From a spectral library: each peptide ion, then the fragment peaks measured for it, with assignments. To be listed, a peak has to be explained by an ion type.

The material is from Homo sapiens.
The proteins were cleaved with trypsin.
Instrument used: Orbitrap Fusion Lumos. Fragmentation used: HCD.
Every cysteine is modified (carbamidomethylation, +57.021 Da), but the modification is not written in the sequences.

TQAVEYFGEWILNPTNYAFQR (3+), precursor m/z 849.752
120.081 ; intensité 13 = immonium F
136.075 ; intensité 6 = immonium Y
159.091 ; intensité 37 = immonium W
175.119 ; intensité 6 = y_1
230.113 ; intensité 26 = b_2
301.150 ; intensité 19 = b_3
303.178 ; intensité 6 = y_2
373.151 ; intensité 5 = int(GEW)
400.219 ; intensité 7 = b_4
450.245 ; intensité 7 = y_3
498.748 ; intensité 16 = y_8++
521.280 ; intensité 9 = y_4
684.347 ; intensité 11 = y_5
692.329 ; intensité 6 = b_6
798.385 ; intensité 16 = y_6
978.475 ; intensité 6 = y_8-H2O
996.488 ; intensité 100 = y_8
1025.457 ; intensité 29 = b_9
1110.531 ; intensité 57 = y_9
1206.581 ; intensité 7 = y_10-NH3
1211.536 ; intensité 17 = b_10
1223.616 ; intensité 31 = y_10
1324.629 ; intensité 8 = b_11
Posterior probability: 0.99

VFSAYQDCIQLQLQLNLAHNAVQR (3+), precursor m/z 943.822
120.081 ; intensité 45 = immonium F
136.076 ; intensité 32 = immonium Y
175.119 ; intensité 19 = y_1
207.112 ; intensité 11 = int(FS-CO)
217.097 ; intensité 10 = int(FS-H2O)
219.149 ; intensité 100 = a_2
235.108 ; intensité 21 = int(FS)
242.150 ; intensité 17 = int(IQ)
247.144 ; intensité 65 = b_2
276.064 ; intensité 13 = int(DC)
288.134 ; intensité 19 = int(FSA-H2O)
292.129 ; intensité 21 = int(YQ)
303.177 ; intensité 16 = y_2
306.145 ; intensité 12 = int(FSA)
316.165 ; intensité 54 = b_3-H2O
322.140 ; intensité 15 = int(SAY)
334.176 ; intensité 41 = b_3
387.202 ; intensité 42 = b_4-H2O
402.246 ; intensité 13 = y_3
405.213 ; intensité 16 = b_4
407.156 ; intensité 13 = int(YQD)
473.282 ; intensité 18 = y_4
517.207 ; intensité 14 = int(QDCI)
540.281 ; intensité 15 = a_5
568.276 ; intensité 11 = b_5
587.326 ; intensité 43 = y_5
688.891 ; intensité 22 = y_12++
724.385 ; intensité 53 = y_6
744.411 ; intensité 12 = y_13-NH3++
752.920 ; intensité 15 = y_13++
795.422 ; intensité 60 = y_7
809.462 ; intensité 30 = y_14++
864.980 ; intensité 22 = y_15-NH3++
873.491 ; intensité 50 = y_15++
908.504 ; intensité 29 = y_8
930.034 ; intensité 23 = y_16++
1010.049 ; intensité 41 = y_17++
1022.549 ; intensité 64 = y_9
1059.052 ; intensité 14 = y_18-NH3++
1067.562 ; intensité 92 = y_18++
1122.583 ; intensité 18 = y_19-H2O++
1123.079 ; intensité 57 = y_19-NH3++
1131.591 ; intensité 65 = y_19++
1135.632 ; intensité 49 = y_10
1204.610 ; intensité 10 = y_20-NH3++
1213.121 ; intensité 54 = y_20++
1213.623 ; intensité 88 = y_20++ isotope
1246.661 ; intensité 9 = y_11-NH3
1248.640 ; intensité 28 = y_21++
1263.690 ; intensité 54 = y_11
1283.649 ; intensité 16 = y_22-NH3++
1292.157 ; intensité 54 = y_22++
1376.773 ; intensité 54 = y_12
1504.831 ; intensité 44 = y_13
1617.915 ; intensité 23 = y_14
1745.973 ; intensité 15 = y_15
Posterior probability: 0.99

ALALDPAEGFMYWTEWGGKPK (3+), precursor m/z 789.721
120.081 ; intensité 6 = immonium F
129.102 ; intensité 10 = y_1-H2O
136.075 ; intensité 6 = immonium Y
157.133 ; intensité 90 = a_2
159.092 ; intensité 9 = immonium W
169.097 ; intensité 8 = int(PA)
185.128 ; intensité 100 = b_2
213.087 ; intensité 5 = int(DP)
229.118 ; intensité 10 = int(LD)
244.165 ; intensité 26 = y_2
256.165 ; intensité 67 = b_3
284.124 ; intensité 9 = int(DPA)
298.139 ; intensité 16 = int(PAE)
300.155 ; intensité 25 = int(ALD)
484.276 ; intensité 6 = b_5
486.303 ; intensité 14 = y_5
502.230 ; intensité 8 = int(PAEGF)
633.269 ; intensité 12 = int(PAEGFM)
672.383 ; intensité 16 = y_6
801.426 ; intensité 13 = y_7
858.396 ; intensité 7 = y_14++
858.901 ; intensité 10 = y_14++ isotope
893.917 ; intensité 8 = y_15++
902.472 ; intensité 20 = y_8
933.436 ; intensité 5 = y_16-H2O++
933.937 ; intensité 7 = y_16-NH3++
942.442 ; intensité 92 = y_16++
999.956 ; intensité 21 = y_17++
1056.495 ; intensité 6 = y_18++
1056.998 ; intensité 10 = y_18++ isotope
1088.552 ; intensité 35 = y_9
1092.017 ; intensité 10 = y_19++
1251.615 ; intensité 32 = y_10
1382.655 ; intensité 23 = y_11
1529.714 ; intensité 6 = y_12
1530.719 ; intensité 6 = y_12 isotope
1586.744 ; intensité 24 = y_13
1715.785 ; intensité 10 = y_14
Posterior probability: 0.99

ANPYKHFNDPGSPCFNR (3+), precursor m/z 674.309
133.043 ; intensité 18 = immonium C(cam)
169.060 ; intensité 19 = b_2-NH3
175.118 ; intensité 45 = y_1
186.087 ; intensité 31 = b_2
347.161 ; intensité 39 = y_5++
467.713 ; intensité 35 = y_8++
544.250 ; intensité 18 = b_9++
612.614 ; intensité 39 = y_15+++
693.313 ; intensité 85 = y_5
780.341 ; intensité 28 = y_6
788.362 ; intensité 16 = y_13++
837.364 ; intensité 35 = y_7
918.424 ; intensité 39 = y_15++
934.416 ; intensité 100 = y_8
1163.485 ; intensité 23 = y_10
Posterior probability: 0.99

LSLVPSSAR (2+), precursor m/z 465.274
173.128 ; intensité 7 = a_2
175.118 ; intensité 7 = y_1
183.112 ; intensité 2 = b_2-H2O
185.164 ; intensité 8 = int(LV-CO)
201.123 ; intensité 12 = b_2
213.159 ; intensité 3 = int(LV)
259.140 ; intensité 10 = y_5++
296.196 ; intensité 36 = b_3-H2O
300.191 ; intensité 2 = int(SLV)
314.207 ; intensité 10 = b_3
420.220 ; intensité 3 = y_4
499.262 ; intensité 4 = y_5-H2O
500.247 ; intensité 5 = y_5-NH3
517.272 ; intensité 100 = y_5
616.341 ; intensité 16 = y_6
729.426 ; intensité 15 = y_7
816.457 ; intensité 14 = y_8
Posterior probability: 0.99